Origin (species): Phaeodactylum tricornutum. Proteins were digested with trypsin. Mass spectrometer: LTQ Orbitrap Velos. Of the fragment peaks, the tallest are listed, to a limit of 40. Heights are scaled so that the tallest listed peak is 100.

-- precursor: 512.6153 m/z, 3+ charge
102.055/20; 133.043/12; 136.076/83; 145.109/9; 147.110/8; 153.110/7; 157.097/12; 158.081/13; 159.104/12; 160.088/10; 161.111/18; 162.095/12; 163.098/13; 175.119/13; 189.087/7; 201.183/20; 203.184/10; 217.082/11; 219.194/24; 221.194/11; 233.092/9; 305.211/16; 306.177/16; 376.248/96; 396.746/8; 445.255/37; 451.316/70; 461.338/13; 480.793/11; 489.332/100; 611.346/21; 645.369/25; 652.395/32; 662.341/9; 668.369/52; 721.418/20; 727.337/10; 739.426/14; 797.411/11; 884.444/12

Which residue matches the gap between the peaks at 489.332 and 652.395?
The residue matching the gap of 163.063 is tyrosine (Y), residue mass 163.063.

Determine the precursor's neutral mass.
Taking the proton mass 1.00728 off the m/z and then multiplying by 3 gives 1534.824 Da.

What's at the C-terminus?
Lysine, symbol K.

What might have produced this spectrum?
[iTRAQ8plex]-AIYSEGC[Carbamidomethyl]K[iTRAQ8plex]
Confidence: almost certain, 99%

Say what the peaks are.
102.06 E immonium
133.04 C(cam) immonium
136.08 Y immonium
189.09 internal SE-CO
217.08 internal SE
305.21 cleaved tag
306.18 y2 2+
376.25 b1
451.32 y1
461.34 a2
489.33 b2
611.35 y2
652.40 b3
668.37 y3
721.42 b4-H2O
739.43 b4
797.41 y4
884.44 y5

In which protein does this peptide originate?
Mitochondria-targeted chaperonin (CPN60_1, B7FQ72), residues 122 to 129.

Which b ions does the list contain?
b1, b2, b3 and b4.

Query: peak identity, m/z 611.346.
m/z 611.346 is labelled y2, which refers to the last 2 residues (CK), charge 1+.

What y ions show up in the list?
y1, y2, y3, y4 and y5.